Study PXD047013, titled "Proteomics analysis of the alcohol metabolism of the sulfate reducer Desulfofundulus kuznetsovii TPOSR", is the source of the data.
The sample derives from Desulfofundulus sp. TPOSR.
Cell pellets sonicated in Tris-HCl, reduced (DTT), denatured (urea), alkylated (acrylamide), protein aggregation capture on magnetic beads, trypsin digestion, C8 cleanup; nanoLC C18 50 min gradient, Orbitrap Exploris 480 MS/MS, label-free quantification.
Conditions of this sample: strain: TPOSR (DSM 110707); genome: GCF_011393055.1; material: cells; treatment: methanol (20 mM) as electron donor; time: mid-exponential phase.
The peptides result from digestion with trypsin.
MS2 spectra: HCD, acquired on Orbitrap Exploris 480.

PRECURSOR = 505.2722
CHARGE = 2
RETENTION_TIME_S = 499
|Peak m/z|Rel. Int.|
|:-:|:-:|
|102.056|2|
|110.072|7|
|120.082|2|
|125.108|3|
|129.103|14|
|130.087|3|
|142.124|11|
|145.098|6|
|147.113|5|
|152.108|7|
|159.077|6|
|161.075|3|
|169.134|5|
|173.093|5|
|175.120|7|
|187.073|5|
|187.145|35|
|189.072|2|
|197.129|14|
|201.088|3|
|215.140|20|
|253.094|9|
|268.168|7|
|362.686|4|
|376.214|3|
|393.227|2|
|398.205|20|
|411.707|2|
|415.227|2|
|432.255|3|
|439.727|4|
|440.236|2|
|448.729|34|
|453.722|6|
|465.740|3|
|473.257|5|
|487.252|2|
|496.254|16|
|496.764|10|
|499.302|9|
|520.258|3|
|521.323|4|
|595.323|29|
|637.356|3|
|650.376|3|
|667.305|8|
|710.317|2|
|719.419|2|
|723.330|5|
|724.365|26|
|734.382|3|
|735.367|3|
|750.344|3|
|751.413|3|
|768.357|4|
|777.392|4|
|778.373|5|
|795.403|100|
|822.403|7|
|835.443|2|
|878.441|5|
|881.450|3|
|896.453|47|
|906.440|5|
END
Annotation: 147.113: y1+ | 432.255: y3+ | 595.323: y4+ | 724.365: y5+ | 362.686: y5++ | 795.403: y6+ | 398.205: y6++ | 896.453: y7+ | 448.729: y7++ | 215.140: b2+ | 734.382: b6+ | 129.103: y1-H2O+ | 130.087: y1-NH3+ | 415.227: y3-NH3+ | 777.392: y6-H2O+ | 778.373: y6-NH3+ | 878.441: y7-H2O+ | 439.727: y7-H2O++ | 197.129: b2-H2O+ | 268.168: b3-H2O+ | 187.145: a2+ | 145.098: int TA-CO | 173.093: int TA | 201.088: int AE | 520.258: int AEYR | 102.056: imm(E)
Peptide candidates:
- LTAEYREK 99%
Molecular formula: C44H72N12O15 | Monoisotopic mass: 1008.5240 Da | Matched intensity: 68% | Protein match: Propionyl-CoA carboxylase beta chain (SAMN02745219_00417, A0A1M6BJH0) | Residues the ladder does not order: none